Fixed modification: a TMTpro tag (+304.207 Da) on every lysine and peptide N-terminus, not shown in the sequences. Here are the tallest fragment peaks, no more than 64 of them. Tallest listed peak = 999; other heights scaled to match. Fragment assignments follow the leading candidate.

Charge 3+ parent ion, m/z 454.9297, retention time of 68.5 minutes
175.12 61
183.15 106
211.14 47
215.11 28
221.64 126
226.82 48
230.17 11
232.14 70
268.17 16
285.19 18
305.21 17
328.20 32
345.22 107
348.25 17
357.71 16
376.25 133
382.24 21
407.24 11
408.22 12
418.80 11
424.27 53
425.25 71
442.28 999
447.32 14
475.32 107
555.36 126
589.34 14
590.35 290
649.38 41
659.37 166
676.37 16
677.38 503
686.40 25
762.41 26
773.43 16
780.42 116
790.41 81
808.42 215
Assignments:
| m/z | ion |
|---|---|
| 175.12 | y1 |
| 183.15 | int IP-CO |
| 211.14 | int IP |
| 215.11 | y2-NH3 |
| 221.64 | y4²⁺ |
| 232.14 | y2 |
| 268.17 | int PIG |
| 305.21 | intact tag |
| 328.20 | y3-NH3 |
| 345.22 | y3 |
| 348.25 | a1 |
| 376.25 | b1 |
| 424.27 | y4-H2O |
| 425.25 | y4-NH3 |
| 442.28 | y4 |
| 447.32 | a2 |
| 475.32 | b2 |
| 555.36 | y5 |
| 590.35 | b3 |
| 649.38 | a4 |
| 659.37 | b4-H2O |
| 677.38 | b4 |
| 686.40 | y6 |
| 773.43 | y7 |
| 780.42 | a5 |
| 790.41 | b5-H2O |
| 808.42 | b5 |
Candidate: AVDSMIPIGR, probability 0.99
Formula: C53[13C]7H104N14[15N]2O17S | Theoretical neutral mass: 1361.7662 Da | Mass error: +0.8 ppm | Order taken from the database: none

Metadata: The proteins had been digested by trypsin. Measured on Orbitrap Fusion Lumos.